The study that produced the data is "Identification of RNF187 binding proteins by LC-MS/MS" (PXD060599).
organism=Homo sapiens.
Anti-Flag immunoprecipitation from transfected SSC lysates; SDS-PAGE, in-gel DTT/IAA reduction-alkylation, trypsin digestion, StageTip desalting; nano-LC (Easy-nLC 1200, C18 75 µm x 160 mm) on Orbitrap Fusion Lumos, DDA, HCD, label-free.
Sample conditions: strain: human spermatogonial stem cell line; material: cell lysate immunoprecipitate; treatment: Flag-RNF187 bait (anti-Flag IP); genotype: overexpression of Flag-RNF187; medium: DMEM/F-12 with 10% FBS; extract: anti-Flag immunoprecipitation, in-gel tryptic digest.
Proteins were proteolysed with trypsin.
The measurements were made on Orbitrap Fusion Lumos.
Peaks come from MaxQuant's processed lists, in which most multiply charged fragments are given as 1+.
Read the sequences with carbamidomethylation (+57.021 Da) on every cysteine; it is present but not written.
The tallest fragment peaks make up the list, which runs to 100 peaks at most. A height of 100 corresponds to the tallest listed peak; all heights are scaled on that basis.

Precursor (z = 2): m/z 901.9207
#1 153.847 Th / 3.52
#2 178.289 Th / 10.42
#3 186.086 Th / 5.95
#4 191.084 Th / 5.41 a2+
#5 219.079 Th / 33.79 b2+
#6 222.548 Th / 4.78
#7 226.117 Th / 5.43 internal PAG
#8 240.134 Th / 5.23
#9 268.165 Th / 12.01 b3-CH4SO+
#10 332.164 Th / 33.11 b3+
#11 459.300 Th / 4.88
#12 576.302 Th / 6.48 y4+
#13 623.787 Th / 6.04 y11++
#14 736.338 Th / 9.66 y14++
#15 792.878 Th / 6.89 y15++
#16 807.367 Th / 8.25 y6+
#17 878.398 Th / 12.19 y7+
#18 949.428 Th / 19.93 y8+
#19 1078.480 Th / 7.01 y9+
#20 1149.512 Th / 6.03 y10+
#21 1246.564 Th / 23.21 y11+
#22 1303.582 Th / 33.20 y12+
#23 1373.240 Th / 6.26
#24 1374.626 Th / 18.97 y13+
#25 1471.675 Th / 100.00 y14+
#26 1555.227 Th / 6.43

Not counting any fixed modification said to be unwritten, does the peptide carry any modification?
Yep: oxidation on M1.

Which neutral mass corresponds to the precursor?
Applying (m/z − 1.00728) × 2 yields 1801.827 Da.

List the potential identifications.
M(ox)ALPAGPAEAACALCQR
Confidence: confident, 99%

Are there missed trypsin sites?
There are none.

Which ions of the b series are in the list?
b2 and b3.

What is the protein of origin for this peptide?
E3 ubiquitin-protein ligase RNF187 (RNF187, Q5TA31), residues 1 to 17.